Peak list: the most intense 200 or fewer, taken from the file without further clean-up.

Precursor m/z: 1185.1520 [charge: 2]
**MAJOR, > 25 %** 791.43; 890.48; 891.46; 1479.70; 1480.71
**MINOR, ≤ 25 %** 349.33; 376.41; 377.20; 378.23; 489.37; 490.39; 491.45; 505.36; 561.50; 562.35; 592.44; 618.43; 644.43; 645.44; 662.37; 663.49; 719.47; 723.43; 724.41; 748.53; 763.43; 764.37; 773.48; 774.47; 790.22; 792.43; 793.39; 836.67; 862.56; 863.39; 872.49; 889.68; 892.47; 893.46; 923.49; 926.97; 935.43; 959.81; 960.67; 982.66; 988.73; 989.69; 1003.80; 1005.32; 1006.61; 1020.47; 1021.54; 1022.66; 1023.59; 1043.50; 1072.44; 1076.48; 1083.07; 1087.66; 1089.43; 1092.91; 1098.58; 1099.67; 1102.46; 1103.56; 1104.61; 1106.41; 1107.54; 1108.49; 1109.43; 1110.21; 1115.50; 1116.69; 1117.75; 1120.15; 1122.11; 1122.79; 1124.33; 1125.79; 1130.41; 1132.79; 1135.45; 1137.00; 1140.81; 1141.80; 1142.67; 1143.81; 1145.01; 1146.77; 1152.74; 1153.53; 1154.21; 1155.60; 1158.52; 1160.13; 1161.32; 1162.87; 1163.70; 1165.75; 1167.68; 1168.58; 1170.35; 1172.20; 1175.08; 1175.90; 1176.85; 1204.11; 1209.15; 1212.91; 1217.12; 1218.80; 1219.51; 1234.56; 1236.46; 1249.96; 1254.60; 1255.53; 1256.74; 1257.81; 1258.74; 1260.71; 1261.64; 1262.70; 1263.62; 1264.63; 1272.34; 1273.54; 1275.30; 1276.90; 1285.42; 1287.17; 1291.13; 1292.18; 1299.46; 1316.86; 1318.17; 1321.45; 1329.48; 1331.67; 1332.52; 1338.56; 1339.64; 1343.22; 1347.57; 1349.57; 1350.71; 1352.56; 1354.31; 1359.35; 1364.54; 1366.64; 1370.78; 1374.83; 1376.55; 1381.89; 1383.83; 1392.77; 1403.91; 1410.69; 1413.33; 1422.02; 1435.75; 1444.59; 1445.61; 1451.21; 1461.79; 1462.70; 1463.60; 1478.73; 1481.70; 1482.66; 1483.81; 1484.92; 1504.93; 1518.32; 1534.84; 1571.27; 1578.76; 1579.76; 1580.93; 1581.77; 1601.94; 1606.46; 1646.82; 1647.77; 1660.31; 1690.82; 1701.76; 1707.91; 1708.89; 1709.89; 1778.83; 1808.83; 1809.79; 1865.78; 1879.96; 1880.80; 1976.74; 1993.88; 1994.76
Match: (+229.16)-FLATEVPQFSPSLMSEK(+229.16)
Chance of being right: 0.99
Not ruled out: none
PTMs: a TMT 6/10/11-plex tag on the N-terminus and a TMT 6/10/11-plex tag on K17 | Monoisotopic mass: 2368.2754 Da | Error: +5.9 ppm | Explained intensity: 44% | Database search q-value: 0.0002 | Source protein: Metal transporter CNNM4 (Cnnm4, Q69ZF7) | Residues whose order the peaks leave open: A3-T4, P7-Q8, P11-L13, S15-K17
Ion assignments: {"377.20": "b1", "378.23": "b1+i", "490.39": "b2", "491.45": "b2+i", "592.44": "y3", "644.43": "b4-H2O", "662.37": "b4", "723.43": "y4", "724.41": "y4+i", "763.43": "a5", "773.48": "b5-H2O", "774.47": "b5-H2O+i", "791.43": "b5", "792.43": "b5+i", "862.56": "a6", "890.48": "b6", "891.46": "b6+i", "1020.47": "y7", "1021.54": "y7+i", "1107.54": "y8", "1115.50": "b8", "1254.60": "y9", "1262.70": "b9", "1263.62": "b9+i", "1349.57": "b10", "1350.71": "b10+i", "1462.70": "y11-NH3", "1463.60": "y11-NH3+i", "1479.70": "y11", "1578.76": "y12", "1707.91": "y13"}

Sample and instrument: The sample under study is from Mus musculus. Peptides were produced with trypsin as the protease. Fragmentation was carried out by CID, with LTQ Orbitrap Velos as the instrument. The fragment scans are low resolution (about ±0.5 m/z).